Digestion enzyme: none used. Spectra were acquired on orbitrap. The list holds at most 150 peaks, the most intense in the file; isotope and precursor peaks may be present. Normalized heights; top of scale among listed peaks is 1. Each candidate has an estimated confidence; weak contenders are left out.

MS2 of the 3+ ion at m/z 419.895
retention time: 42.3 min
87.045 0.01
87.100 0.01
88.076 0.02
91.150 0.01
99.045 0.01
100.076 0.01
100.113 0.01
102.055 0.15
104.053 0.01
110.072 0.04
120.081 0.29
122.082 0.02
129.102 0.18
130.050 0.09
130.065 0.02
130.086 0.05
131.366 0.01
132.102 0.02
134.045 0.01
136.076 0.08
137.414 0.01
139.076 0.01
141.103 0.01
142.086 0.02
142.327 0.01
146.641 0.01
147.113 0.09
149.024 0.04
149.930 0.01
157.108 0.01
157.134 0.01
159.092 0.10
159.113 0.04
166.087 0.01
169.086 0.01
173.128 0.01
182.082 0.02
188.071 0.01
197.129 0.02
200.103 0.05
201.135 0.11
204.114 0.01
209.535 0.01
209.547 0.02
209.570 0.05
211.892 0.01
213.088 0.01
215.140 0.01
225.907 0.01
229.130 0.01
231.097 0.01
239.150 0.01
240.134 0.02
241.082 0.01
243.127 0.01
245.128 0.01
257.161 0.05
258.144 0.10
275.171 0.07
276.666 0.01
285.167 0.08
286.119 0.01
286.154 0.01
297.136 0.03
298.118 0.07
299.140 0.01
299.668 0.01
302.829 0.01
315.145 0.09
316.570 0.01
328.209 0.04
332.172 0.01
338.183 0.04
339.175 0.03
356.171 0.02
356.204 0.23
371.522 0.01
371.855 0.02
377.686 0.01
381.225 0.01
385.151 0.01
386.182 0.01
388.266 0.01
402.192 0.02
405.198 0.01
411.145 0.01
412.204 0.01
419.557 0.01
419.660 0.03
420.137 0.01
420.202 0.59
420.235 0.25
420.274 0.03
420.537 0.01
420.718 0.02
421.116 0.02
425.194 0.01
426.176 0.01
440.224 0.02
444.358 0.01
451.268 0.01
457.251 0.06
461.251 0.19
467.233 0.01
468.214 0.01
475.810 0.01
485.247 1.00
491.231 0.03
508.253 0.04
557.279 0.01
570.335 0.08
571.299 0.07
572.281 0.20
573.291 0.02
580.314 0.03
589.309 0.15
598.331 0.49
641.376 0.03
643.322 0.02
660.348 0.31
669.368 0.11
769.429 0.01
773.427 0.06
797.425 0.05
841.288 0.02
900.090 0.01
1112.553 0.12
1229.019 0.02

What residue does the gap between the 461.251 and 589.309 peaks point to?
They sit 128.058 apart, and that matches glutamine (Q) (residue mass 128.059).

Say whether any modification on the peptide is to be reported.
No, there is none to report.

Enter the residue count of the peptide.
The peptide is 10 residues long.

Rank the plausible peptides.
- RQAELAQWQK: 99%

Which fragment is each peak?
102.06 is E immonium; 129.10 is y1-H2O+; 130.09 is y1-NH3+; 147.11 is y1+; 159.09 is W immonium; 200.10 is QA internal; 243.13 is b4++; 257.16 is y2-H2O+; 258.14 is y2-NH3+; 275.17 is y2+; 285.17 is b2+; 299.67 is b5++; 315.15 is QW internal; 328.21 is a3+; 339.18 is b3-NH3+; 356.20 is b3+; 386.18 is AQW internal; 457.25 is a4+; 461.25 is y3+; 467.23 is b4-H2O+; 485.25 is b4+; 570.34 is a5+; 571.30 is y4-H2O+; 572.28 is y4-NH3+; 589.31 is y4+; 598.33 is b5+; 641.38 is a6+; 643.32 is y5-NH3+; 660.35 is y5+; 669.37 is b6+; 769.43 is a7+; 773.43 is y6+; 797.43 is b7+

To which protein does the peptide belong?
Cytochrome c oxidase assembly factor 3 homolog, mitochondrial (COA3, Q9Y2R0), residues 39 to 48.

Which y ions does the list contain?
y1, y2, y3, y4, y5 and y6.